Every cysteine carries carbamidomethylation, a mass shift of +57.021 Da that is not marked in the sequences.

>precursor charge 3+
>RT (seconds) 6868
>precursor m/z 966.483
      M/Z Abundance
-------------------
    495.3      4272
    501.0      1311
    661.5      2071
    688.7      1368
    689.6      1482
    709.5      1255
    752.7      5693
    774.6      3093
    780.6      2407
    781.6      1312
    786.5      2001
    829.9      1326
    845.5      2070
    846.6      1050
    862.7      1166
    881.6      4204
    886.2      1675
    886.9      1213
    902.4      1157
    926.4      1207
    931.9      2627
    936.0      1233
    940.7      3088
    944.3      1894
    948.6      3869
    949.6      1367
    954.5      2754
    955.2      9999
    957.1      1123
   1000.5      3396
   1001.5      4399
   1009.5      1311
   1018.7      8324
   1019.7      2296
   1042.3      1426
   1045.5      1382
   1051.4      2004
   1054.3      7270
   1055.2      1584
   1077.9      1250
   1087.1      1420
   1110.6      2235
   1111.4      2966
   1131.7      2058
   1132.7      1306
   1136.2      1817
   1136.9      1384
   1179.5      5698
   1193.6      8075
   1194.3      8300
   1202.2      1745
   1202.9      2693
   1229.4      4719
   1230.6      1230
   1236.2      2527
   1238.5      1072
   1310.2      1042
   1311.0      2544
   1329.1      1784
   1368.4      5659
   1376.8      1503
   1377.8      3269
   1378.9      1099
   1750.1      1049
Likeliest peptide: QIGELHLAGVCTDICVLHTAVDAYNK, confident
Formula: C125H201N35O40S2
Backbone bonds with an ion: 11 of 25
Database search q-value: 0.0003
Protein: Uncharacterized isochorismatase family protein PncA (pncA, O32091)
Location: 122-147
Observed mass: 2896.427 Da
Residues the ladder does not order: Q1-I2, G3-L5, G9-D13, I14-V16, L17-H18, V21-D22, A23-K26
Assigned peaks: 1054.3 (y19^2+), 1179.5 (y21^2+), 752.7 (y13^2+), 495.3 (y4), 881.6 (y8), 774.6 (b7-NH3), 940.7 (y16^2+ or b17^2+), 780.6 (y7), 1110.6 (y20^2+), 661.5 (b6-NH3), 845.5 (b8-NH3), 1131.7 (y10), 786.5 (y21^3+), 1329.1 (y24^2+), 1202.2 (b22^2+), 781.6 (y7 13C), 1132.7 (y10 13C), 709.5 (y6), 862.7 (b8), 846.6 (b8-NH3 13C)

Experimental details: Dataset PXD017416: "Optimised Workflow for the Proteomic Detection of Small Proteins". Source organism: Bacillus subtilis subsp. subtilis str. 168. Cells sonicated; optional small-protein enrichment on 8.5 nm pore styrene-divinylbenzene resin; TCEP/iodoacetamide; digestion with trypsin, Lys-C or Arg-C (RapiGest in main experiment); C18 tips; nanoLC C18 20 cm; top20 CID on Orbitrap Elite or top10 HCD on Q Exactive. The protease here was trypsin. Ion dissociation was performed by CID. Fragment tolerance: 0.5 m/z.